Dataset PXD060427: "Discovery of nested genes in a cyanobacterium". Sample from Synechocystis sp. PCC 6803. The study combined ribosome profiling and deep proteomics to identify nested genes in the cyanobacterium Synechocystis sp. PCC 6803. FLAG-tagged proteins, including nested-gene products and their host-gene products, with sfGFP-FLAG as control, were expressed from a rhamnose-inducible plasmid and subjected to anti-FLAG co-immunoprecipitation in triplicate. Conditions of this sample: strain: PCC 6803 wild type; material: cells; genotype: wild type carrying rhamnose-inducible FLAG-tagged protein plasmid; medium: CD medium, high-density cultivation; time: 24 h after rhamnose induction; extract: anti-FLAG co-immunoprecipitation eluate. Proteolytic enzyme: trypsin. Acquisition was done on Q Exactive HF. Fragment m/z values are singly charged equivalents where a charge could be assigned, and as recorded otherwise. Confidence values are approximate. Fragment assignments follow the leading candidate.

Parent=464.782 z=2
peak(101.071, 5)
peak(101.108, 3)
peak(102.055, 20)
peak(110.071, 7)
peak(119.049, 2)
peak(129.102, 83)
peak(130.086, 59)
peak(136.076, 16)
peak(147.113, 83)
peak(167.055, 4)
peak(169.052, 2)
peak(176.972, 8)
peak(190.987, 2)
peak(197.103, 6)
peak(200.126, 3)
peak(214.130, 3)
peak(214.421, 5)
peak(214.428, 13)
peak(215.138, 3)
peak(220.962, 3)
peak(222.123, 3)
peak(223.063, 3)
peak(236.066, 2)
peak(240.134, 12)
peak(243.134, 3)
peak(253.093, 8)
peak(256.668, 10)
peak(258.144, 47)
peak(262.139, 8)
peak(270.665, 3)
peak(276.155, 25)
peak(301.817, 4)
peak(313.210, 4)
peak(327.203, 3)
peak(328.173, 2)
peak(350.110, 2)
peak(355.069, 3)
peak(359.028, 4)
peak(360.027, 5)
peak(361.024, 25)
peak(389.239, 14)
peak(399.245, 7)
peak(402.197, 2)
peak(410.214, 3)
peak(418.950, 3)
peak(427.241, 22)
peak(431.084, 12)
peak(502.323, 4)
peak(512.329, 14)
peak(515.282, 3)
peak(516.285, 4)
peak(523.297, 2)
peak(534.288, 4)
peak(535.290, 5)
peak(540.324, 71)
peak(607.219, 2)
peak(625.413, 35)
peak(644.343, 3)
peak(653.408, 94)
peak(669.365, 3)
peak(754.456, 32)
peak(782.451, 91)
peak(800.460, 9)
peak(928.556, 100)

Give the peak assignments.
147.113 -> y1+, 276.155 -> y2+, 389.239 -> y3+, 502.323 -> y4+, 214.130 -> b2+, 328.173 -> b3+, 427.241 -> b4+, 540.324 -> b5+, 270.665 -> b5++, 653.408 -> b6+, 782.451 -> b7+, 129.102 -> y1-H2O+, 130.086 -> y1-NH3+, 258.144 -> y2-H2O+, 197.103 -> b2-NH3+, 410.214 -> b4-NH3+, 523.297 -> b5-NH3+, 399.245 -> a4+, 512.329 -> a5+, 625.413 -> a6+, 754.456 -> a7+, 928.556 -> precursor+, 215.138 -> int LE-CO, 243.134 -> int LE, 327.203 -> int NVL, 101.108 -> imm(K), 102.055 -> imm(E)

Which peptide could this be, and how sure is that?
GRNVLLEK
Certainty: 0.99

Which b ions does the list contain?
b2, b3, b4, b5, b6 and b7.